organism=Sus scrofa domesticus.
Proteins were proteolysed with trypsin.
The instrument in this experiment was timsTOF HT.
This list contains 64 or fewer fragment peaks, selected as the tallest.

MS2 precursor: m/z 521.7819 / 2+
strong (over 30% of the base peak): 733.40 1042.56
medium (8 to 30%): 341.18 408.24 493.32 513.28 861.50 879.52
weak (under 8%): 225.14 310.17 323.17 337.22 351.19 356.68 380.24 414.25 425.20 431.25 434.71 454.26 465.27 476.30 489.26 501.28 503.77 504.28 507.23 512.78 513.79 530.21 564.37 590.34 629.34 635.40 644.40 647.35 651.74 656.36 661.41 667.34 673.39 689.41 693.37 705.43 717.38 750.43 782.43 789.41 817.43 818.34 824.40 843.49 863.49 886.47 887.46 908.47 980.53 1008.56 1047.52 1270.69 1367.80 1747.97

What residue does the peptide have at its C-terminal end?
Tyrosine (Y)

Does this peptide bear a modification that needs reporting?
No, there is none to report.

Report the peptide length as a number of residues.
Peptide length = 9 residues.

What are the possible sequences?
RPPGLPDKY
Match probability: 98%
Alternatives: n/a

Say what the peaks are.
y2	310.17
a4	380.24
b4	408.24
y3	425.20
b8++	431.25
prec-H2O++	512.78
prec-NH3++	513.28
b7	733.40
y7	789.41
b8-H2O	843.49
b8	861.50
y8	886.47

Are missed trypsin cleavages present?
Yes, 1; the enzyme did not cut after K8.

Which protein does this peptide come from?
Serum amyloid A-2 protein (SAA2, P0DSO0), residues 121 to 129; it is shared, with other genes numbering 20.

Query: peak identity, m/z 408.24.
The identity of the m/z 408.24 peak is b4: the first 4 residues (RPPG), charge 1+.